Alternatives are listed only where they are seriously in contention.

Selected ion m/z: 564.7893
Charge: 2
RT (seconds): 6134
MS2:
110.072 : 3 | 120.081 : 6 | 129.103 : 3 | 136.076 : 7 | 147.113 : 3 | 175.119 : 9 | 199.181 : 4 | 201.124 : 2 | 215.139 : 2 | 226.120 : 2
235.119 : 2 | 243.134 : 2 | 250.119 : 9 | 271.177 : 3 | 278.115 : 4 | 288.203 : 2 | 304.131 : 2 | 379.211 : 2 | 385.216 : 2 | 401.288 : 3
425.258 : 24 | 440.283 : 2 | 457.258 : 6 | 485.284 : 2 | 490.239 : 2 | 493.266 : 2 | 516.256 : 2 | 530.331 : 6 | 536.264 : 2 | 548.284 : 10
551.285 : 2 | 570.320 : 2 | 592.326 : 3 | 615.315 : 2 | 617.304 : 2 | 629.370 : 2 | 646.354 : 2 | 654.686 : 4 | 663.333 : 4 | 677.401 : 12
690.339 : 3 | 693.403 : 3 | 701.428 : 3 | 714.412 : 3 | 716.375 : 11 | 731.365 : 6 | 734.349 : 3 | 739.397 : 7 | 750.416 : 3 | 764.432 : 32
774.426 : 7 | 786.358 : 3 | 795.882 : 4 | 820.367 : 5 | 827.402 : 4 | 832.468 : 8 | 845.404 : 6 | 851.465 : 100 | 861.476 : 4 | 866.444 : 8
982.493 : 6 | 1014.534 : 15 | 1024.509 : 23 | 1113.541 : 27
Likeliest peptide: NYSSFEIIR 0.99
Modifications: none; Calculated mass: 1127.5611 Da; Error: +2.6 ppm; Matched intensity: 46%; Cleavages seen: 8 of 8; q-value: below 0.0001; Protein: Acylphosphatase (BN1205_075510, B9PKZ0); Position in protein: 101-109; Species: Toxoplasma gondii; Precursor neutral mass: 1127.564 Da; Order not shown by the fragments: none
Peak identities:
m/z 120.08: Imm-F
m/z 136.08: Imm-Y
m/z 175.12: y1
m/z 215.14: internal EI-CO
m/z 243.13: internal EI
m/z 250.12: a2
m/z 271.18: y2-NH3
m/z 278.12: b2
m/z 288.20: y2
m/z 401.29: y3
m/z 530.33: y4
m/z 677.40: y5
m/z 764.43: y6
m/z 851.47: y7
m/z 1014.53: y8

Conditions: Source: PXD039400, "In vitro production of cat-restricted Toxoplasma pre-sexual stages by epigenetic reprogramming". Species listed for the study: Homo sapiens and Toxoplasma gondii RH. The sample: strain: RH AP2XII-1 mAID / AP2XI-2 mAID; material: infected human foreskin fibroblast cells; genotype: AP2XII-1 and AP2XI-2 conditional double knockdown (auxin-inducible degron); treatment: indole-3-acetic acid (AP2 depletion); time: 48 h; medium: DMEM with 10% fetal bovine serum. Protein digestion was performed with trypsin. Note that the instrument was Q Exactive HF.